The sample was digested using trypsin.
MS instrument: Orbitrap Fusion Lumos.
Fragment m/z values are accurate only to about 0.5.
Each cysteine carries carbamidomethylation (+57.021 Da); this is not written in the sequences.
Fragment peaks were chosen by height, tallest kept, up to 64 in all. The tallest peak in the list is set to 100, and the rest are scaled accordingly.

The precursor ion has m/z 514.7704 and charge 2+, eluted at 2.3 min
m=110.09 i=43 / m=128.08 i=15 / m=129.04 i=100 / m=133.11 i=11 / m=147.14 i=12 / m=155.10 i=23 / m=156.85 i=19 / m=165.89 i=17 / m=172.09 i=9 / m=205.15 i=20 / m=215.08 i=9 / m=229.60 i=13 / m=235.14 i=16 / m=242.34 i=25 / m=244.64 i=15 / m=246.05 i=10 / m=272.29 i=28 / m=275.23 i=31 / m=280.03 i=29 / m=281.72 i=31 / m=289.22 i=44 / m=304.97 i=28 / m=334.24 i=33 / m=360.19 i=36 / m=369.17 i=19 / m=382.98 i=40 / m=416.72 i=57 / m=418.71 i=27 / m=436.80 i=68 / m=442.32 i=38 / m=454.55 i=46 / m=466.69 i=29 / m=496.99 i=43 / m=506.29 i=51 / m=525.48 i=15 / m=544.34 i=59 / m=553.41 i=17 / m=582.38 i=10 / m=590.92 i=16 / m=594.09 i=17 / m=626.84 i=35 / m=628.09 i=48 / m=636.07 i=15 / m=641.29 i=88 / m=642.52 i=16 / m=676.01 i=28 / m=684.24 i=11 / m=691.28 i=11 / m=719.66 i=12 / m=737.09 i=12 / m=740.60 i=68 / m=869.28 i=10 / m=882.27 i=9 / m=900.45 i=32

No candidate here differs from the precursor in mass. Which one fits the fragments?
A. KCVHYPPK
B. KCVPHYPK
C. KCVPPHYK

Choose C, KCVPPHYK. Looking at matched b and y ions, we get 8 for A, 9 for B and 11 for C.

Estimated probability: 0.99
Annotated peaks: 110.09 is imm H | 147.14 is y1 | 289.22 is b2 | 360.19 is a3 or b6²⁺ | 544.34 is y4 | 582.38 is b5 | 641.29 is y5 | 740.60 is y6 | 900.45 is y7